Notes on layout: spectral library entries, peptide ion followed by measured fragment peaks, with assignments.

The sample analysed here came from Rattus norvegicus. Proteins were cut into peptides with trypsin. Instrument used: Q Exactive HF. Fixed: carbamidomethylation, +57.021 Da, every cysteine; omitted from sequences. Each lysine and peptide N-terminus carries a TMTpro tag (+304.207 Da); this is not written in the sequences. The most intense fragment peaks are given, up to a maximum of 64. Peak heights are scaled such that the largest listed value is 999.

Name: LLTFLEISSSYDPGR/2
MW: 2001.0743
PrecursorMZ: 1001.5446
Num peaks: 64
110.071 85
120.081 138 imm F
136.076 189 imm Y
138.055 98
156.077 217
159.092 74
163.087 73
175.119 136 y1
186.087 56
191.082 63
204.087 66
212.103 53
213.098 163
230.170 84
233.180 59
244.093 44
284.136 187
300.134 61
305.215 119 intact tag
312.167 74 y3-NH3
314.146 58
323.225 43
329.193 999 y3
348.257 70
354.145 89
390.304 70 a1
397.184 82
404.283 46
415.194 79
418.299 203 b1
431.204 117
451.320 201
460.165 44
488.225 413
496.251 63
522.357 119
531.383 88 b2
548.374 94
573.337 42
587.294 148
632.431 92 b3
669.426 56
688.342 118
700.342 59
770.473 59
771.380 50
779.499 79 b4
799.373 50
892.585 78 b5
981.464 56 y9
983.464 79
1021.626 159 b6
1037.525 55
1134.710 61 b7
1351.822 59
1370.660 44 y12
1471.706 77 y13
1584.793 84 y14
1650.936 127
1673.899 95 b12
1840.945 207
1843.953 214
1984.073 43
2001.075 592
Assignment confidence: high, 99%

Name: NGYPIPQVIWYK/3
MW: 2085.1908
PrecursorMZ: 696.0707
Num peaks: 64
110.071 119
115.087 113
120.081 198
136.076 202 imm Y
141.102 40
159.092 184 imm W
183.149 41
198.124 68 internal PQ-CO
226.119 504 internal PQ
230.170 157
232.177 57
233.180 101
245.077 47
297.192 51
305.214 199 intact tag
323.225 79
325.187 324 internal PQV
348.257 66
388.288 129
404.283 81
418.299 96
419.257 48 b1
438.271 57 internal IPQV
440.283 51
451.320 761 y1
476.278 152 b2
531.383 120
532.341 47
533.321 52
548.337 39
548.372 307
565.363 101
576.331 33
611.347 172 a3
614.383 497 y2
630.451 88
634.372 116
639.342 789 b3
646.409 39
678.394 48
679.377 84
704.368 47
733.417 63
736.393 203 b4
736.919 36
745.478 146
747.456 223
763.467 45
783.437 55 y3-NH3
800.463 435 y3
821.485 201 a5
849.479 999 b5
860.548 33
861.545 41
874.521 123
913.547 177 y4
945.558 57
946.562 89
963.580 35
1012.616 53 y5
1058.642 40
1074.592 93 b7
1173.658 60 b8
1324.761 59
Assignment confidence: high, 99%

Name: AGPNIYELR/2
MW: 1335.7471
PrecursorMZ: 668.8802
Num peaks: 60
110.071 50
115.086 16
136.076 56 imm Y
156.077 10
158.092 21 y1-NH3
175.119 108 y1
212.103 11
230.170 25
232.177 10
233.180 20
269.124 13 internal GPN
271.176 31 y2-NH3
288.203 146 y2
293.113 14
305.214 29 intact tag
322.688 13
323.225 13
348.256 30 a1
354.214 11
376.251 65 b1
382.208 13 internal GPNI
417.245 11 y3
433.273 31 b2
451.320 20
538.352 11
580.311 15 y4
639.400 11
644.368 96 b4
693.394 15 y5
729.458 30 a5
757.452 121 b5
790.407 19 y6-NH3
851.481 13
889.421 12
904.488 39 y7
920.515 33 b6
944.484 13 y8-NH3
961.510 92 y8
1002.507 11
1004.515 13
1021.567 12 a7
1032.547 42
1049.558 68 b7
1086.560 11
1089.569 12
1099.645 17
1104.582 40
1107.591 46
1115.588 18
1119.597 11
1142.572 10
1158.592 108
1162.603 134
1175.615 900
1179.628 999
1206.620 143
1336.753 708 precursor
1709.895 30
1773.897 52
1843.025 19
Assignment confidence: high, 99%

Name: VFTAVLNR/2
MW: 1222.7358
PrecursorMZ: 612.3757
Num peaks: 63
110.071 36
112.087 16 imm R-NH3
120.081 24 imm F
158.092 21 y1-NH3
175.119 113 y1
230.170 27
233.180 25
255.109 15
272.135 45 y2-NH3
289.162 17 y2
302.150 14
305.214 57 intact tag
323.225 30
353.216 19
368.193 12
376.288 39 a1
385.219 22 y3-NH3
388.288 16
402.246 16 y3
404.283 65 b1
418.298 44
419.228 12 internal FTAV
434.256 11
437.249 11
451.320 25
465.245 51
501.314 11 y4
551.351 24 b2
572.349 22 y5
584.318 20
603.374 12 precursor-H2O²⁺
603.862 14 precursor-NH3²⁺
616.398 15
634.389 21 b3-H2O
644.358 12
652.398 48 b3
662.370 12
673.399 26 y6
695.441 11 a4
705.425 18 b4-H2O
723.436 140 b4
794.508 11 a5
820.466 107 y7
822.504 112 b5
919.536 21
935.587 27 b6
991.570 35
994.580 42
1018.577 37
1022.590 27
1045.580 88
1049.592 139
1062.604 897
1066.617 999
1091.602 71
1094.612 58
1207.658 11
1223.743 708 precursor
1248.743 10
1278.734 19
1306.731 17
1406.790 15
1434.788 45
Assignment confidence: high, 99%

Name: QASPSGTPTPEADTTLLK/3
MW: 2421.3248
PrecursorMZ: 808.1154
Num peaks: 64
110.071 244
120.081 101
136.076 99
138.055 80
171.113 88 internal TP-CO
175.119 137
181.097 56 internal TP-H2O
185.092 50 internal SP
199.108 129 internal TP
227.103 154 internal PE
230.170 198
232.177 79
233.180 144
298.140 152 internal PEA
305.215 241 intact tag
323.225 390
348.257 121
388.289 142
413.166 274 internal PEAD
418.299 74
419.257 45
433.273 144 b1
440.284 46
451.320 999 y1
496.203 58
504.310 138 b2
538.351 53
564.307 84
564.404 741 y2
566.347 66
573.331 61 b3-H2O
579.240 70
579.379 60
591.342 554 b3
597.251 47
611.264 53 internal PTPEAD
635.404 196
646.405 48
647.363 70
677.488 306 y3
709.370 46
734.400 45
775.425 146 b5
778.535 201 y4
783.463 86
791.420 45
832.447 190 b6
852.486 60
879.582 116 y5
889.459 94
905.502 74 a7
906.494 89
915.484 132 b7-H2O
933.496 837 b7
994.611 103 y6
1066.650 45
1087.562 70
1113.588 107 b9-H2O
1131.599 199 b9
1132.583 318
1133.047 45
1292.750 56
2268.086 116
2424.230 212
Assignment confidence: high, 99%